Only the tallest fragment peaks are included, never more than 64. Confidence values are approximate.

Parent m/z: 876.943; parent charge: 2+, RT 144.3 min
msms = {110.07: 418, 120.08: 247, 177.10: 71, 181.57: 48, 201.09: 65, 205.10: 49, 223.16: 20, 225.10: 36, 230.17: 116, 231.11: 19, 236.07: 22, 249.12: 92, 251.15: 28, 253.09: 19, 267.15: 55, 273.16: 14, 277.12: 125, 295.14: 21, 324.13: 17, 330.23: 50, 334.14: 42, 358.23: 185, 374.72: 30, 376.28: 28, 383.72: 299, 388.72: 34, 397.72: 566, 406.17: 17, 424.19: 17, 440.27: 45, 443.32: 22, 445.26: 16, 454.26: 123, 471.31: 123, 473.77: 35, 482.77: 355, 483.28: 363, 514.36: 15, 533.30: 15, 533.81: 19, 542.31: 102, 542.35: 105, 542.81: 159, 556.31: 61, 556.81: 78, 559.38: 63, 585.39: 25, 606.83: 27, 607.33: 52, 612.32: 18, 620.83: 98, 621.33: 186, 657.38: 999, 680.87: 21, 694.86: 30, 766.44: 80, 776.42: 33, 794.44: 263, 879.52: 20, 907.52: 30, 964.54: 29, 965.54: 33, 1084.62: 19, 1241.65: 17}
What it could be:
1. [TMT6plex]-QLADHLGFEFFEA | secure
Modifications: a TMT 6/10/11-plex tag on the N-terminus
Chemical formula: C80[13C]4H118N17[15N]O23
Calculated monoisotopic mass: 1751.8722 Da
Share of listed intensity explained: 71%
Bond coverage: 9 of 12
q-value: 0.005
From protein: Ras-related protein Rab-3A (Rab3a, P63011)
Protein positions: 152-164
Precursor neutral mass: 1751.871 Da
Fragment annotation:
ion	m/z
imm. H	110.07
imm. F	120.08
int(GF-CO)	177.10
y2-H2O	201.09
int(GF)	205.10
int(HL-CO)	223.16
int(DH-CO)	225.10
intact tag	230.17
int(FE-CO)	249.12
int(HL)	251.15
int(DH)	253.09
int(FF-CO)	267.15
int(FE)	277.12
int(FF)	295.14
int(ADH)	324.13
a1	330.23
int(GFE)	334.14
b1	358.23
int(FEF-H2O)	406.17
int(FEF)	424.19
a2	443.32
b6-H2O(2+)	445.26
b6(2+)	454.26
b2	471.31
b7-H2O(2+)	473.77
b7(2+)	482.77
b7(2+) isotope	483.28
a3	514.36
b3	542.35
b8(2+)	556.31
b8(2+) isotope	556.81
b9(2+)	620.83
b4	657.38
a5	766.44
b5-H2O	776.42
b5	794.44
a6	879.52
b6	907.52
b7	964.54
b7 isotope	965.54

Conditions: Taxon: Mus musculus. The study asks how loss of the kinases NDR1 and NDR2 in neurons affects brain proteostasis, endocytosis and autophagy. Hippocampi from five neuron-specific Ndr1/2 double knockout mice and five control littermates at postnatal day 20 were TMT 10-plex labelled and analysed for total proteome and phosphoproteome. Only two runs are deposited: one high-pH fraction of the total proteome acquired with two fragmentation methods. Sample conditions: strain: C57BL/6J background; material: hippocampus; time: postnatal day 20; extract: total proteome (phospho-enrichment flow-through), high-pH reversed-phase fraction; tmt mix: 5 control and 5 Ndr1/2 double knockout hippocampi; fraction: high-pH fraction 4. The proteins had been digested by trypsin. The instrument was Orbitrap Eclipse, and the fragmentation method was HCD.